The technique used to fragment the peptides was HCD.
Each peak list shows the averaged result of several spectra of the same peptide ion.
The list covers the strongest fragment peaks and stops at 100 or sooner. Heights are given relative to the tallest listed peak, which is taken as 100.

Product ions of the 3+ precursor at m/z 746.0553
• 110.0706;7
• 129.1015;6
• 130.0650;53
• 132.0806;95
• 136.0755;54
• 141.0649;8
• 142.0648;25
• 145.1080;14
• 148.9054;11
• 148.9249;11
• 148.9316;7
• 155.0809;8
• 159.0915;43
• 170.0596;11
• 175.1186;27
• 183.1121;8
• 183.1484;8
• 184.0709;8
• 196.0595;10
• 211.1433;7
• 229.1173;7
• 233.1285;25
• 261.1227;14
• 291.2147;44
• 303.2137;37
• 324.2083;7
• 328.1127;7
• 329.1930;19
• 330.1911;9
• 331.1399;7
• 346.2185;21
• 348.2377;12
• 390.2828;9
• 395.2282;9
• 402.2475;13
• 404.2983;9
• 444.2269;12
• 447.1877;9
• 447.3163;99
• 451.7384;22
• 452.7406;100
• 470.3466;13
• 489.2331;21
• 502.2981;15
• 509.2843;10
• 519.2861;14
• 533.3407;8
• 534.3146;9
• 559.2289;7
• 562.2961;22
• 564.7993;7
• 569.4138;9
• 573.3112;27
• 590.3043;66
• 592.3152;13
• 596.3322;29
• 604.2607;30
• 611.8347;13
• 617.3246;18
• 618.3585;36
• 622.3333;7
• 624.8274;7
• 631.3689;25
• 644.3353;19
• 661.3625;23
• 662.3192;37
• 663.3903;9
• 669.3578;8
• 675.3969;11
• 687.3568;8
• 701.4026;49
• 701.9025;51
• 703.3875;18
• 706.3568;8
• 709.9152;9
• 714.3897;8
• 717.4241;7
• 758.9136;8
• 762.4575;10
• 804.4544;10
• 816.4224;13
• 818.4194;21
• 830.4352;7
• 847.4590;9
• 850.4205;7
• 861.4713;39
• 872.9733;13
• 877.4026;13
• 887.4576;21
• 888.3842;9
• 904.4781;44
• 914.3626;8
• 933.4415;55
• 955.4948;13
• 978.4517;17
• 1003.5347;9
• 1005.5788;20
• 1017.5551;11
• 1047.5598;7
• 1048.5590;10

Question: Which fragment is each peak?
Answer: y1 +R 175.1186, y4 +EVV 502.2981, y5 +D 617.3246, y7 +ME 877.4026, y8 +T 978.4517, b4 675.3969, b5++ +N 395.2282, b6 +D 904.4781, b6++ 452.7406, b7 +I 1017.5551, b7++ 509.2843, b8++ +Q 573.3112, b6-NH3 887.4576, b6-NH3++ 444.2269, b8-NH3++ 564.7993, tag ion 145.1080

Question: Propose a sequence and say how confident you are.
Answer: (+144.10)-RINFNDIQLTMEDEVVR
Estimated confidence: very high, 99%
Other possibilities: none

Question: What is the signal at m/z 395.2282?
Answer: The signal at m/z 395.2282 corresponds to b5++, namely the first 5 residues (RINFN), charge 2+.

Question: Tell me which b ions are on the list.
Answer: b4, b5, b6, b7 and b8.